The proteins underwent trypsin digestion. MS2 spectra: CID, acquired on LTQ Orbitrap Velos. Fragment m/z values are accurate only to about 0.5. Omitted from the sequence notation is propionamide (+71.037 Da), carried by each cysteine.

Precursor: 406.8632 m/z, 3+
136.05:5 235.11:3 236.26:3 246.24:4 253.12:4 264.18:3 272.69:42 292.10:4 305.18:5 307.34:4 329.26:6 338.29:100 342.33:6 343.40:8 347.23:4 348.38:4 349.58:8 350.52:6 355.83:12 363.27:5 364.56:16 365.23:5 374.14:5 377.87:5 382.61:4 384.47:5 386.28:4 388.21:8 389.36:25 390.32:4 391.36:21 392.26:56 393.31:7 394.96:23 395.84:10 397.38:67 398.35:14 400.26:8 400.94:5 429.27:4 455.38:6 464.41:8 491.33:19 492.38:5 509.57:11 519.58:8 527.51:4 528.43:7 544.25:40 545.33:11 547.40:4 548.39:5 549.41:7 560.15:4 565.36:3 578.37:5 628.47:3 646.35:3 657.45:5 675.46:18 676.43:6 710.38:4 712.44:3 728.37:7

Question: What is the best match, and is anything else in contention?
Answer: YQHDPSVSASK
Confidence in the match: 99%

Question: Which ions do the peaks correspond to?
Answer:
- y7++, 338.29
- y4, 392.26
- b4++, 272.69
- b4, 544.25
- y5, 491.33
- y7, 675.46
- b6++, 364.56
- b6-H2O++, 355.83
- b4 iso1, 545.33
- y9++, 464.41
- y4 iso1, 393.31
- b6, 728.37
- y7 iso1, 676.43
- y6, 578.37
- y3, 305.18
- y5 iso1, 492.38
- y5++, 246.24
- b2, 292.10
- b3, 429.27
- a2, 264.18

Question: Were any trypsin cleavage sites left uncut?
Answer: There are none.

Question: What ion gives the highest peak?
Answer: At m/z 338.29: y7++, corresponding to the last 7 residues (PSVSASK), charge 2+.

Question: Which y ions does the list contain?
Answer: y3, y4, y5, y6, y7 and y9.